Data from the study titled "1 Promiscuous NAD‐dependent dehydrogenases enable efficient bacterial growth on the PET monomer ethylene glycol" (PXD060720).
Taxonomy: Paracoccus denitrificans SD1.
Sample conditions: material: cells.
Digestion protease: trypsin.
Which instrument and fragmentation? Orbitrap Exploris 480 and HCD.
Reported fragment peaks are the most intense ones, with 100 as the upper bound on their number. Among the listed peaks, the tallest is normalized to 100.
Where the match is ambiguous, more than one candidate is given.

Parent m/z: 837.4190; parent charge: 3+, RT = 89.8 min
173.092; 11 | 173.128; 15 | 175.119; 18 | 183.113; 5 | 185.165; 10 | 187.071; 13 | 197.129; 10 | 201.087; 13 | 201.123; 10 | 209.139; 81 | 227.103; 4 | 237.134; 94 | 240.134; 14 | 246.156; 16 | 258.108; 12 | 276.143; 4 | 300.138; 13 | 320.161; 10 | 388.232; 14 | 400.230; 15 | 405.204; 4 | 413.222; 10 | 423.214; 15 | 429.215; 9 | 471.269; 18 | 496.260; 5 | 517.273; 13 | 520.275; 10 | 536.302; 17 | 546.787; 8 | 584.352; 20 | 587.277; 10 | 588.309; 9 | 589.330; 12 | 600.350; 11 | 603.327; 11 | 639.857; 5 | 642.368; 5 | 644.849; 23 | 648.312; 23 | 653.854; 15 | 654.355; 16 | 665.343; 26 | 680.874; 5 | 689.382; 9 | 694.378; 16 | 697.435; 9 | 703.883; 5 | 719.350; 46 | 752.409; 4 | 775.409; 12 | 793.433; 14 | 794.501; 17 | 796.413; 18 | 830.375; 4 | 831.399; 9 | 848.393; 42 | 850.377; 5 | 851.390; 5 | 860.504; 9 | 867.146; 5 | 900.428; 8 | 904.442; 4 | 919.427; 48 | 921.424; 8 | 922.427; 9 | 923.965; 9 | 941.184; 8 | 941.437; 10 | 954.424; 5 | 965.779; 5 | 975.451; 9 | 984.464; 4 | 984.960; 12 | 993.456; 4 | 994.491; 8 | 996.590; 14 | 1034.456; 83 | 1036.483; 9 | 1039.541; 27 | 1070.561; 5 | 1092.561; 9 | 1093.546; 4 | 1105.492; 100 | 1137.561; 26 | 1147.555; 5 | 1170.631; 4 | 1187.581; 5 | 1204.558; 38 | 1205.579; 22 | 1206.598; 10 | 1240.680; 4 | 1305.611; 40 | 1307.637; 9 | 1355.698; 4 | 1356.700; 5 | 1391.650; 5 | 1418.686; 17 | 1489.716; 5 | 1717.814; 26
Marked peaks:
- 175.119: y1+
- 246.156: y2+
- 388.232: y4+
- 517.273: y5+
- 648.312: y6+
- 719.350: y7+
- 848.393: y8+
- 919.427: y9+
- 1034.456: y10+
- 1105.492: y11+
- 1204.558: y12+
- 1305.611: y13+
- 1418.686: y14+
- 1489.716: y15+
- 1717.814: y17+
- 1137.561: y21++
- 237.134: b2+
- 423.214: b3+
- 536.302: b4+
- 665.343: b5+
- 793.433: b6+
- 1092.561: b9+
- 546.787: b9++
- 603.327: b10++
- 653.854: b11++
- 796.413: b14++
- 830.375: y8-H2O+
- 405.204: b3-H2O+
- 644.849: b11-H2O++
- 694.378: b12-H2O++
- 209.139: a2+
- 173.092: int(AE-CO)
- 173.128: int(TV-CO)
- 183.113: int(TV-H2O)
- 187.071: int(AD)
- 201.087: int(AE)
- 201.123: int(TV)
- 258.108: int(ADA)
- 300.138: int(PMA)
- 413.222: int(PMAL)
- 429.215: int(WLE)
- 654.355: b11++ iso1
Likeliest peptide: HVWLEKPMALTVADAEAMEAAAR, 0.99
Mods: none
Theoretical neutral mass: 2509.2458 Da
Precursor error: -4.2 ppm
Explained intensity: 67%
Bonds covered: 19 of 22
Species: Paracoccus denitrificans
Order not shown by the fragments: H1-V2, P7-M8